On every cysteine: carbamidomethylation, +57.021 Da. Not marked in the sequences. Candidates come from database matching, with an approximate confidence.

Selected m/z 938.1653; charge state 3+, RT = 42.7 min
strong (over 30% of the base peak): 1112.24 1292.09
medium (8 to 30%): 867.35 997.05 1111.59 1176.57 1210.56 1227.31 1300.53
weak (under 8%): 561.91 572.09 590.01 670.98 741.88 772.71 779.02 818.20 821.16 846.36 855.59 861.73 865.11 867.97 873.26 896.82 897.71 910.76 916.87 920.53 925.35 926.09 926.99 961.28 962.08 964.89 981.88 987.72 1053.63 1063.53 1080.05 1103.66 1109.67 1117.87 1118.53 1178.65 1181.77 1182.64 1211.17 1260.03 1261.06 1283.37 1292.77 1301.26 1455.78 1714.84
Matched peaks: y17++ at 925.35, y20++ at 1112.24, y20+++ at 741.88, y21++ at 1176.57, y22++ at 1227.31, y23++ at 1300.53, b22-H2O++ or b22-NH3++ at 1210.56, y23-H2O++ or y23-NH3++ at 1292.09
Peptide: VLFTEPYLNNSQIIVTM(+15.99)ADSAIKTK (good, 90%)
Elemental formula: C126H206N30O40S
Monoisotopic mass: 2811.4728 Da
Precursor mass error: +0.4 ppm
Intensity explained: 57%
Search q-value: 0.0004
From protein: Amino acid ABC transporter substrate-binding protein (PAAT family) (C8U37_101157, A0A2T5IR72)
Location: 115-139
Neutral mass: 2811.474 Da

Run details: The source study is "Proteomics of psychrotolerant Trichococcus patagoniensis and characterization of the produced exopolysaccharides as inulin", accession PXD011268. The sample under study is from Trichococcus patagoniensis. The sample: strain: DSM 18806T; material: cells; treatment: growth at 30 °C; extract: French press lysate, in-gel tryptic digest; fraction: gel slice c. Digestion of the proteins employed trypsin. Instrument used: LTQ Orbitrap. Fragmentation used: CID. MS2 resolution: low (0.5 m/z tolerance).